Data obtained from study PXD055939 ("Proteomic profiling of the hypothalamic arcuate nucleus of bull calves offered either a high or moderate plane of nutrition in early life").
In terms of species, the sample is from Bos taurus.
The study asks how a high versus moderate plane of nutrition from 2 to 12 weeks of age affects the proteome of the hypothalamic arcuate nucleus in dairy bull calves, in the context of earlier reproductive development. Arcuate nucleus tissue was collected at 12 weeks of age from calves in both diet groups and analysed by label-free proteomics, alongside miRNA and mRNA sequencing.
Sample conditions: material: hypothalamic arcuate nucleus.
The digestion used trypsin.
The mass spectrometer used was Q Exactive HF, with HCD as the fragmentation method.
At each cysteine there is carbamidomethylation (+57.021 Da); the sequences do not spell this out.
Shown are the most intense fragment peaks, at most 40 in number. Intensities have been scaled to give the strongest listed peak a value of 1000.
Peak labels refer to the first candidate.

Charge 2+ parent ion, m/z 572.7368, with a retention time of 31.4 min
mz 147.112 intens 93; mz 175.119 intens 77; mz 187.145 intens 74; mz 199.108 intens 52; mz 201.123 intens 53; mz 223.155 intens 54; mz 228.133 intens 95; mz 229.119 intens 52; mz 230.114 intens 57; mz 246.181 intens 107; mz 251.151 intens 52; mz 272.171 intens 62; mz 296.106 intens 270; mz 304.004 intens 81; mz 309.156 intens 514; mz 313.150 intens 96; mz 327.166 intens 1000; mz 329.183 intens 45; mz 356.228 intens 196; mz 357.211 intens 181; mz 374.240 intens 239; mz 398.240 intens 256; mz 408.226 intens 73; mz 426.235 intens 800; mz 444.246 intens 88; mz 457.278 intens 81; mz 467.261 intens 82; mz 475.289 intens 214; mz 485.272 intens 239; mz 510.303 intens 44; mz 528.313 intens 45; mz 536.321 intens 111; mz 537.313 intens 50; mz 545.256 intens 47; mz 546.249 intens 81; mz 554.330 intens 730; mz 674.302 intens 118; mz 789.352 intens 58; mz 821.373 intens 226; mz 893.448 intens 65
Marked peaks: y1 = 175.119, y2 = 272.171, a2 = 296.106, y4 = 546.249, y5 = 674.302, y6 = 821.373
Likeliest peptide: CYFQNCPR - 85%
Calculated monoisotopic mass: 1143.4590 Da; Intensity explained: 12%; Bond coverage: 5 of 7; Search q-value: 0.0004; Protein: Vasopressin-neurophysin 2-copeptin (AVP, P01180); Protein's organism: Bos taurus; Neutral mass: 1143.459 Da; Specificity: one end was not made by the enzyme; Order not fixed by the main ion series: C1-Y2, N5-C6